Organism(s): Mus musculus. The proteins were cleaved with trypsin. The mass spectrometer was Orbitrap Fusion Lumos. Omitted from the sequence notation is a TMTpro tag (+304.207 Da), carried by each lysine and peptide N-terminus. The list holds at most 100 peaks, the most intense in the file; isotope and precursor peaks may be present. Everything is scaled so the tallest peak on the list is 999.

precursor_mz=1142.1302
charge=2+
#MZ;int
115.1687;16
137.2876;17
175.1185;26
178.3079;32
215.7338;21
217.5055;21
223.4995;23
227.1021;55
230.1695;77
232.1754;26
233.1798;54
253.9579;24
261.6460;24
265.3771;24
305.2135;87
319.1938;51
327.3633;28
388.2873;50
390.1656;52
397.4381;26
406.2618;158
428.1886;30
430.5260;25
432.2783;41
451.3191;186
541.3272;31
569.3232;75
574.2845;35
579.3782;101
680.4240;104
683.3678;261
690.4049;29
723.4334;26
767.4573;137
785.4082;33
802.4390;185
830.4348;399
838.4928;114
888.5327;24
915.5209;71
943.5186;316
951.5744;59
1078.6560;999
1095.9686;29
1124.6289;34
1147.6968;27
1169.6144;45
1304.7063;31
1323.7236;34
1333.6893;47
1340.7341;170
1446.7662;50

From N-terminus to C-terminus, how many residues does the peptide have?
Its length is 14 residues.

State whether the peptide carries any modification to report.
None.

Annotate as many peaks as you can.
227.1021: PE internal | 305.2135: cleaved tag | 390.1656: PEY internal | 406.2618: b1 | 451.3191: y1 | 541.3272: a2 | 569.3232: b2 | 574.2845: PEYLA internal | 579.3782: y2 | 680.4240: y3 | 683.3678: b3 | 767.4573: y4 | 802.4390: a4 | 830.4348: b4 | 838.4928: y5 | 915.5209: a5 | 943.5186: b5 | 951.5744: y6 | 1169.6144: b7 | 1340.7341: y9

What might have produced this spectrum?
TYNFLPEYLASTQK
ID confidence: very high, 99%
Also possible: none

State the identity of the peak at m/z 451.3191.
The peak at m/z 451.3191 is y1: the last residue (K), charge 1+.

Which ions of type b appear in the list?
b1, b2, b3, b4, b5 and b7.

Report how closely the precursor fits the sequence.
m/z calculated: 1142.1295. Resulting error: +0.6 ppm.

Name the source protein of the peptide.
Leukocyte elastase inhibitor A (Serpinb1a, Q9D154), residues 97 to 110.